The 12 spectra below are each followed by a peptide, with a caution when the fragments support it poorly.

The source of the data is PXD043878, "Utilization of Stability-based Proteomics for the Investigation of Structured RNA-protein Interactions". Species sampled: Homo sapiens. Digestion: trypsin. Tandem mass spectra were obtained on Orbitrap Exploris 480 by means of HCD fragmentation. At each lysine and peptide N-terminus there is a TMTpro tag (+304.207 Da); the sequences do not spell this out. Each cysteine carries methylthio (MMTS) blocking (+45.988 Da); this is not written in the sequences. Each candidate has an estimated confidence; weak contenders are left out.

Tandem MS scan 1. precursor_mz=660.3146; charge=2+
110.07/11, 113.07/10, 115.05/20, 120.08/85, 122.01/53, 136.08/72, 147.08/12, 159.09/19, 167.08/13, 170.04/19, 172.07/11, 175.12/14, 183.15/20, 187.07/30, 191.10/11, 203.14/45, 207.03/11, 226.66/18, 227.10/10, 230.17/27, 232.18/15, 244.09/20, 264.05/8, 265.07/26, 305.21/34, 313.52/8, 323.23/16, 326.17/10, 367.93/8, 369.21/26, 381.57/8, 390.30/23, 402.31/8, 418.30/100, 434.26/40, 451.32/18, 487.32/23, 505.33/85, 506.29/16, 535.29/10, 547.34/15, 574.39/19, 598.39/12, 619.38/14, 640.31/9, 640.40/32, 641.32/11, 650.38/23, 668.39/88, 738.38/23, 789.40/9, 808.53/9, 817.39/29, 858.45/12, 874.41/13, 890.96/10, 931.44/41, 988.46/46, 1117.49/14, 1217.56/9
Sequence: LSYCGGGEAL, 99%
PTMs: only the fixed ones
Formula: C50[13C]7H91N11[15N]2O18S2
Matched intensity: 54%
From protein: UPF0598 protein C8orf82 (C8orf82, Q6P1X6)
Organism: Homo sapiens
Neutral mass: 1318.615 Da
Fragment annotation:
418.30,b1
668.39,b3
505.33,b2
136.08,imm(Y)
988.46,b7
203.14,y2
931.44,b6
305.21,intact tag
640.40,a3
187.07,int GE
817.39,b4
487.32,b2-H2O
390.30,a1
650.38,b3-H2O
115.05,int GG
244.09,int GGE
1117.49,b8
874.41,b5
207.03,int CG
172.07,int GGG
789.40,a4
264.05,int CGG

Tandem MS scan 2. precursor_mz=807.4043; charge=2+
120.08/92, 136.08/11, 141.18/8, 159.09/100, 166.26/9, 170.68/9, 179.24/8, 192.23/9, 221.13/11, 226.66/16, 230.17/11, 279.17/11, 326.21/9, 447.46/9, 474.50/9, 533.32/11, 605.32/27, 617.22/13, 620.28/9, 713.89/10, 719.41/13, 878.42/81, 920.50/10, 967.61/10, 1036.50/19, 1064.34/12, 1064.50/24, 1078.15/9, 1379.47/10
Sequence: QGDTGDWIGTFL, 65%; something unlisted, 35%
Neutral mass: 1612.794 Da
Fragment annotation:
159.09,imm(W)
120.08,imm(F)
878.42,b6
605.32,b3
1064.50,b7
1036.50,a7
279.17,y2

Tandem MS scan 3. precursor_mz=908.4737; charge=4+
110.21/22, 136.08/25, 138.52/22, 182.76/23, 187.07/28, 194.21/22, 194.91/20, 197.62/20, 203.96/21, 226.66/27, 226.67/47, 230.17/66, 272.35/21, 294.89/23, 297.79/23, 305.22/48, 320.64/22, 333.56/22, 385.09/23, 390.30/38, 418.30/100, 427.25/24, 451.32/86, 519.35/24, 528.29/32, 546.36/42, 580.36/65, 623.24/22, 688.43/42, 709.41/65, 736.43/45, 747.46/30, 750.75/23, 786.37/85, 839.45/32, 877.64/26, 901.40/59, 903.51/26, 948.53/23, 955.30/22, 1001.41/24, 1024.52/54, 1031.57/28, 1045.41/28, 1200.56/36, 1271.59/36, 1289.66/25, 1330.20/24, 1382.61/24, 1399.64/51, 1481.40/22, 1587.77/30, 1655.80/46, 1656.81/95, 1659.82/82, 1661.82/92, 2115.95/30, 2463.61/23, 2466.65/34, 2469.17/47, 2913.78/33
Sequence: LTVENSPKQEAGISEGQGTAGEEEEK with an M+1 precursor, 85%; something unlisted, 15%
PTMs: only the fixed ones
Formula: C135[13C]21H256N34[15N]6O57
Matched intensity: 24%
From protein: Density-regulated protein (DENR, O43583)
Organism: Homo sapiens
Neutral mass: 3629.866 Da (M+1 peak)
Fragment annotation:
418.30,b1
451.32,y1
709.41,y3
580.36,y2
1024.52,y6
305.22,intact tag
390.30,a1
747.46,b4
903.51,b11^2+
519.35,b2
948.53,b6

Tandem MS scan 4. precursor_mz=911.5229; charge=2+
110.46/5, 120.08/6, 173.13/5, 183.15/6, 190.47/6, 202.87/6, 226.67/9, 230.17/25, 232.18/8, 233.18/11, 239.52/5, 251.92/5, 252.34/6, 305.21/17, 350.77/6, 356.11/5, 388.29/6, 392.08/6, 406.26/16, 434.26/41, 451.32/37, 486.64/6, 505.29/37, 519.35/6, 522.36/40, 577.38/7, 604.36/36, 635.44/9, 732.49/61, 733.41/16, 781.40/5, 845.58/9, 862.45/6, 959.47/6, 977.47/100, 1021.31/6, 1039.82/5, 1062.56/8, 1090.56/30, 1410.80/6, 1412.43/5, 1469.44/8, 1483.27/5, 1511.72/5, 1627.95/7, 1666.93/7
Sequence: EAVEEDIPIAK, 99%
PTMs: only the fixed ones
Formula: C69[13C]14H138N14[15N]4O26
Matched intensity: 70%
From protein: Large ribosomal subunit protein bL12m (MRPL12, P52815)
Organism: Homo sapiens
Neutral mass: 1821.031 Da
Fragment annotation:
977.47,b6
732.49,y4
434.26,b1
522.36,y2
505.29,b2
451.32,y1
604.36,b3
1090.56,b7
305.21,intact tag
733.41,b4
406.26,a1
845.58,y5
635.44,y3
1062.56,a7
959.47,b6-H2O
862.45,b5

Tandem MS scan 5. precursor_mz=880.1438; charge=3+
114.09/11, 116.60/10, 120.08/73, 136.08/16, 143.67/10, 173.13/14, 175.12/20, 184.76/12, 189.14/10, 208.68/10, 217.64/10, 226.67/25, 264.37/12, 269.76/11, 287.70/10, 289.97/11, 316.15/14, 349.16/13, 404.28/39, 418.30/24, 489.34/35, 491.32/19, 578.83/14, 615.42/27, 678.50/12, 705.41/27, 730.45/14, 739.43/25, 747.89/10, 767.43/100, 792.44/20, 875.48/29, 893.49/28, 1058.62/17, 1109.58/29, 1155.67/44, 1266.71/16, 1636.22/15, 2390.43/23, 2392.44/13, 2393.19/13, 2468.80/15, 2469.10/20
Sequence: LATDSTFSLDQPGGTLDLTLIR, 90%
PTMs: only the fixed ones
Formula: C110[13C]7H193N27[15N]2O39
Matched intensity: 45%
From protein: Transcription intermediary factor 1-beta (TRIM28, Q13263)
Organism: Homo sapiens
Neutral mass: 2637.410 Da
Fragment annotation:
120.08,imm(F)
1155.67,y11
489.34,b2
875.48,b6-H2O
1109.58,b8-H2O
893.49,b6
705.41,b4
615.42,y5
418.30,b1
175.12,y1
792.44,b5
1058.62,y10
1266.71,y12-NH3
730.45,y6
316.15,int SLD

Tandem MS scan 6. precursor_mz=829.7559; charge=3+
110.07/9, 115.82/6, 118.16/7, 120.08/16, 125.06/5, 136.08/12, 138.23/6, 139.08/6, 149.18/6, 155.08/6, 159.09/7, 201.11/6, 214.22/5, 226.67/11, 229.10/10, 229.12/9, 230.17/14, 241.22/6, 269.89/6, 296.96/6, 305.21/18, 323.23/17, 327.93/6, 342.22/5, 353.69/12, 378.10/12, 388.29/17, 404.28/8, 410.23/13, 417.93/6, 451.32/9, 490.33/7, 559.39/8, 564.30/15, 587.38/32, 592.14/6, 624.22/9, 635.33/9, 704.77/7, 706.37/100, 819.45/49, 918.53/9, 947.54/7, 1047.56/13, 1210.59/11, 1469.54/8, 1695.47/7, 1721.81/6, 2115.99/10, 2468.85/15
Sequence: SGDAAIVEMVPGKPMCVE, 90%
PTMs: only the fixed ones
Formula: C94[13C]14H181N21[15N]4O32S4
Matched intensity: 47%
From protein: Elongation factor 1-alpha 2 (EEF1A2, Q05639)
Organism: Homo sapiens
Neutral mass: 2486.246 Da
Fragment annotation:
706.37,b5
819.45,b6
587.38,int PGK
305.21,intact tag
564.30,b3
1047.56,b8
378.10,int PMC
1210.59,y8
918.53,b7
624.22,y5
635.33,b4
229.12,y2-H2O

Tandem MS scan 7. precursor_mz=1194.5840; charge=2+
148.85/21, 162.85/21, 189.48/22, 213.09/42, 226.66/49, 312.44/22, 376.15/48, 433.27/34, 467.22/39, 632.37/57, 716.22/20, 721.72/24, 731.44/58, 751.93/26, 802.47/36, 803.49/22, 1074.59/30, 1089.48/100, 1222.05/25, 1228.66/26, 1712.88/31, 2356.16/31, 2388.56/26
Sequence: QAQVATGGGPGAPPGSQPDYSAA, 90%
PTMs: only the fixed ones
Formula: C96[13C]7H159N27[15N]2O36
Matched intensity: 58%
From protein: Far upstream element-binding protein 2 (KHSRP, Q92945)
Organism: Homo sapiens
Neutral mass: 2387.153 Da
Fragment annotation:
1089.48,y11
731.44,b4
632.37,b3
376.15,int PDY
213.09,int PD
467.22,int PPGSQ
802.47,b5
433.27,b1
1074.59,b9
1228.66,b11

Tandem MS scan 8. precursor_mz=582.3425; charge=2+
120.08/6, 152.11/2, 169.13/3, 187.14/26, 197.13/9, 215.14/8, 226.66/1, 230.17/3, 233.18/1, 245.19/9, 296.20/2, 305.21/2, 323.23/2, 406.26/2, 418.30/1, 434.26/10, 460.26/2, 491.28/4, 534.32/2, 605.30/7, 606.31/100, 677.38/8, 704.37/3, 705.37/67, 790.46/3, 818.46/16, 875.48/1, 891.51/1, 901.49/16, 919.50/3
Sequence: EGDVLTLL, 85%; EGDVITII, 15%
PTMs: only the fixed ones
Formula: C46[13C]7H91N9[15N]2O17
Matched intensity: 89%
Neutral mass: 1162.670 Da
Fragment annotation (top candidate):
606.31,b3
705.37,b4
187.14,int LT-CO
818.46,b5
901.49,b6-H2O
434.26,b1
197.13,int LT-H2O
245.19,y2
677.38,a4
215.14,int LT
491.28,b2
790.46,a5
919.50,b6
305.21,intact tag
406.26,a1
891.51,a6

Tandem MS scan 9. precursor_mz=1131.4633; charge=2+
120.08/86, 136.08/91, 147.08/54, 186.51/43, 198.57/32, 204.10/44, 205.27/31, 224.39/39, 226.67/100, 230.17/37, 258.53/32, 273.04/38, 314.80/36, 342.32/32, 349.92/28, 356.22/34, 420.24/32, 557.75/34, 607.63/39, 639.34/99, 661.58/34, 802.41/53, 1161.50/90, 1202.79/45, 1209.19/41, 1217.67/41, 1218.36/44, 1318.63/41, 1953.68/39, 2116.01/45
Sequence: GYNYDEDFEDDDLYGQ, 85%; something unlisted, 15%
PTMs: only the fixed ones
Formula: C93[13C]7H133N19[15N]2O39
Matched intensity: 36%
From protein: HBS1-like protein (HBS1L, Q9Y450)
Organism: Homo sapiens
Neutral mass: 2260.912 Da
Fragment annotation:
639.34,b3
136.08,imm(Y)
1161.50,b7
120.08,imm(F)
147.08,y1
802.41,b4
204.10,y2

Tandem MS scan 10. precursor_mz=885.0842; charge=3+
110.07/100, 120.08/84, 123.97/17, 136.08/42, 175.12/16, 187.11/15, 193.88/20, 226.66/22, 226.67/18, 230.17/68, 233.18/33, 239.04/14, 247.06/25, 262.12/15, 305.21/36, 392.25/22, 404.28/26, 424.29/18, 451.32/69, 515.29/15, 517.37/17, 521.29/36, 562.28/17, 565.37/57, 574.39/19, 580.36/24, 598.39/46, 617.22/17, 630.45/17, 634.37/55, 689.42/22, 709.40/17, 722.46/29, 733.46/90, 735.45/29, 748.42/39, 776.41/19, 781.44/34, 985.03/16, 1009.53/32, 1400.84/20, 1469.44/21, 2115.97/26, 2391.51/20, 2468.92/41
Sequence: SEIFNNPCFEEEEHFK, 99%
PTMs: only the fixed ones
Formula: C106[13C]14H175N23[15N]4O36S2
Matched intensity: 38%
From protein: Presequence protease, mitochondrial (PITRM1, Q5JRX3)
Organism: Homo sapiens
Neutral mass: 2652.231 Da
Fragment annotation:
110.07,imm(H)
120.08,imm(F)
451.32,y1
634.37,b3
598.39,y2
521.29,b2
305.21,intact tag
781.44,b4
1009.53,b6
735.45,y3
392.25,b1

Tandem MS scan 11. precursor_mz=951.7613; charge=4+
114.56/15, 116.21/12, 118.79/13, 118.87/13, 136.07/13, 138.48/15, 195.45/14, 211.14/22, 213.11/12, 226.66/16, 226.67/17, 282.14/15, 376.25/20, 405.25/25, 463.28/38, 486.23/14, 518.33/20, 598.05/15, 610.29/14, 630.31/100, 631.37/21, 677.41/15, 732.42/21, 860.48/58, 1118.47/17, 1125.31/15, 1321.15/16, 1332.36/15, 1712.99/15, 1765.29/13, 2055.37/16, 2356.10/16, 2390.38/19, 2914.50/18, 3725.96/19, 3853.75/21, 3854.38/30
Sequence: ASPATQPPPLLPPSATGPDATVGGPAPTPLLPPSATAS, 60%; something unlisted, 40%
Neutral mass: 3803.016 Da
Fragment annotation:
630.31,y7
860.48,b6
463.28,b2
405.25,int PPPL
631.37,b4
732.42,b5
376.25,b1
518.33,int PPPLL
282.14,int PPS

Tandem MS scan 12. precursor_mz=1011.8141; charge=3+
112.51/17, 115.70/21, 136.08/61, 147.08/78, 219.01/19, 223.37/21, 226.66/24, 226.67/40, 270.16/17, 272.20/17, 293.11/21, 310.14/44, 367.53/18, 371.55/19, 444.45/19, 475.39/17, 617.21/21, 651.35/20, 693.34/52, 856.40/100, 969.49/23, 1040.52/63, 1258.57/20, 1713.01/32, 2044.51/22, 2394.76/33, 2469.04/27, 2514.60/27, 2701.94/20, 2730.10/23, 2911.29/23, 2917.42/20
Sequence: TGDDYIAIGADEEELGSQIEEAIYQ, 90%
PTMs: only the fixed ones
Formula: C125[13C]7H202N28[15N]2O51
Matched intensity: 45%
From protein: Transcription elongation factor A protein 1 (TCEA1, P23193)
Organism: Homo sapiens
Neutral mass: 3032.420 Da
Fragment annotation:
856.40,b5
147.08,y1
1040.52,b7
136.08,imm(Y)
693.34,b4
310.14,y2
969.49,b6
293.11,y2-NH3